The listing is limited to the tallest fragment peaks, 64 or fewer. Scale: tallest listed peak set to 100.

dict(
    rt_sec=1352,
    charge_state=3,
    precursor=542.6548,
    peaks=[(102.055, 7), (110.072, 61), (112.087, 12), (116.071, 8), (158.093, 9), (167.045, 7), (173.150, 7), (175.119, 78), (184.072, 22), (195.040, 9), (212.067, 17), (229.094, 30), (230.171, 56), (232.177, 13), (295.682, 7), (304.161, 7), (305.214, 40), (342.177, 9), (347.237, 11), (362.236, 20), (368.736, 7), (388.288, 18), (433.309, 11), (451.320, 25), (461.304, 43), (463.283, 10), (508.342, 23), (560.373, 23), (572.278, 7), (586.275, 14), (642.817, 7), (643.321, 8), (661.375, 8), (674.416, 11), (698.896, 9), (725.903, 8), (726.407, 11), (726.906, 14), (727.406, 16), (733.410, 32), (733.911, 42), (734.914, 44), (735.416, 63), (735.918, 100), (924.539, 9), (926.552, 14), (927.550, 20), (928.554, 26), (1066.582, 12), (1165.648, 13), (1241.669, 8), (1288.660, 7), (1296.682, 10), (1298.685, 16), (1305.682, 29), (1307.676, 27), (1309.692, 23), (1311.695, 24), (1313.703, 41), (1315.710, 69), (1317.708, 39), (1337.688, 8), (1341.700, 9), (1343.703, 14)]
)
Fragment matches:
102.055: imm E
112.087: imm R-NH3
158.093: y1-NH3
175.119: y1
304.161: y2
305.214: intact tag
362.236: b1
368.736: y3²⁺
433.309: a2
461.304: b2
560.373: b3
674.416: b4
1066.582: y6
1165.648: y7
Assignment: [+304.2071]-GVVNSEK[+304.2071]ER - confident, 99%
Modifications: a TMTpro tag on the N-terminus and a TMTpro tag on K7 | Precursor error: +2.0 ppm | Explained intensity: 21% | Cleavages seen: 7 of 8 | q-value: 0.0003 | Precursor neutral mass: 1624.943 Da

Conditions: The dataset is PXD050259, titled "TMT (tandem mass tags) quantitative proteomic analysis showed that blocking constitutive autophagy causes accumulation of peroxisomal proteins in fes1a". Source species: Arabidopsis thaliana. The sample: material: seedlings; medium: MS solid medium. The digest was prepared with trypsin. The mass spectrometer used was Q Exactive HF, with HCD as the fragmentation method.